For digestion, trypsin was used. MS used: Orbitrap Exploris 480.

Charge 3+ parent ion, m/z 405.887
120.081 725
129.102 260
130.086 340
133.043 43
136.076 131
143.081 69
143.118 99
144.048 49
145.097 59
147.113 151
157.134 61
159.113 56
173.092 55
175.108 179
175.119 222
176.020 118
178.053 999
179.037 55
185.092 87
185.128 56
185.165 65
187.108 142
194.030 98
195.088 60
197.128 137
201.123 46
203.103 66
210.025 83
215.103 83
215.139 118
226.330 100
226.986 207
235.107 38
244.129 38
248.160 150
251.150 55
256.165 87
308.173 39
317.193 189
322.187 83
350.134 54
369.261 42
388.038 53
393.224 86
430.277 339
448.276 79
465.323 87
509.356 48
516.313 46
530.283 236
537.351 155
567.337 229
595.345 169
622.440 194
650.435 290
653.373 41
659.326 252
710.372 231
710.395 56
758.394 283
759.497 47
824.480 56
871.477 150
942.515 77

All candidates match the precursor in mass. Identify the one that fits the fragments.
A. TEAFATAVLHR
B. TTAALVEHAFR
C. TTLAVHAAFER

Answer: B
Matched ions (b and y): 1 for A, 9 for B and 2 for C.

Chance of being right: 0.99
Explained peaks:
175.119  y1
322.187  y2
393.224  y3
530.283  y4
659.326  y5
758.394  y6
871.477  y7
942.515  y8
203.103  b2
185.092  b2-H2O
175.108  a2
244.129  internal-TAA
256.165  internal-AAL
120.081  immonium F
Further peaks fit a co-eluting peptide: VRLPALHIAAR, 3+, precursor 406.26. Ions: y3 317.193, b3 369.261, y4 430.277, b5 537.351, y5 567.337, b6 650.435